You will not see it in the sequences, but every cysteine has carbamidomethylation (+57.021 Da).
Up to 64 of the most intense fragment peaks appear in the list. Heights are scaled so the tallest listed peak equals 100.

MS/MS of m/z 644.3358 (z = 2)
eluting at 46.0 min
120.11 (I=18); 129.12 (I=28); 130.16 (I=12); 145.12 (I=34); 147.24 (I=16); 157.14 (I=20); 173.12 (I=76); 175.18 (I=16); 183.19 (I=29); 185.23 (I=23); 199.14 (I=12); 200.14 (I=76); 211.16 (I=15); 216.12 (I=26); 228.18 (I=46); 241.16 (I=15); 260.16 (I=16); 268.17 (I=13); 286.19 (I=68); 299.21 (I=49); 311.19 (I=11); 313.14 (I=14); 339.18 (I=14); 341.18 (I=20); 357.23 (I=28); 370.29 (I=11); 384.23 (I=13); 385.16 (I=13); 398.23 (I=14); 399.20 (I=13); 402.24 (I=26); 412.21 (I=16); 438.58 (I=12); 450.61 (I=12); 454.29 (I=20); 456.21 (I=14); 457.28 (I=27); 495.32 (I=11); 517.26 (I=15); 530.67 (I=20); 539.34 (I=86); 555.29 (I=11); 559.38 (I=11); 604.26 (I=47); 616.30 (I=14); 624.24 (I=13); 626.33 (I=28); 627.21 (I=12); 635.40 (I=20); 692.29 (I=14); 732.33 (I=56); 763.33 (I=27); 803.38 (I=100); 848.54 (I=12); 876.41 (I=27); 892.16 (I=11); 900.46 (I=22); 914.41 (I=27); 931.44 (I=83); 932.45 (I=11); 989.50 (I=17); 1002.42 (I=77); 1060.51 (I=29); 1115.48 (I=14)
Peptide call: TALAQAQSDLNR, probability 99%
Elemental formula: C52H90N18O20
Calculated mass: 1286.6579 Da
Error: -0.6 ppm
Matched intensity: 47%
Cleavages seen: 9 of 11
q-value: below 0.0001
Measured neutral mass: 1286.657 Da
Order not fixed by the main ion series: T1-A2, L10-N11
Fragment assignments: 175.18: y1; 402.24: y3; 517.26: y4; 604.26: y5; 732.33: y6; 803.38: y7; 931.44: y8; 1002.42: y9; 1115.48: y10; 173.12: b2; 286.19: b3; 357.23: b4; 157.14: y1-18; 384.23: y3-18; 385.16: y3-17; 914.41: y8-17; 268.17: b3-18; 339.18: b4-18; 145.12: a2; 457.28: a5; 635.40: prec-18^2+; 932.45: y8 iso1

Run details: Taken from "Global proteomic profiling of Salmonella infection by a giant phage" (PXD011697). Material from Salmonella phage SPN3US was analysed. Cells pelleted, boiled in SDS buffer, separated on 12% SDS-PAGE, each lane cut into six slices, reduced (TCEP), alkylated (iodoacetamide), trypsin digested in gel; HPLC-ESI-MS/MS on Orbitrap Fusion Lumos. The sample: material: cells; medium: M9CA medium with glucose. Cleavage enzyme: trypsin. The spectra were recorded on Orbitrap Fusion Lumos. Fragment m/z values are accurate only to about 0.5.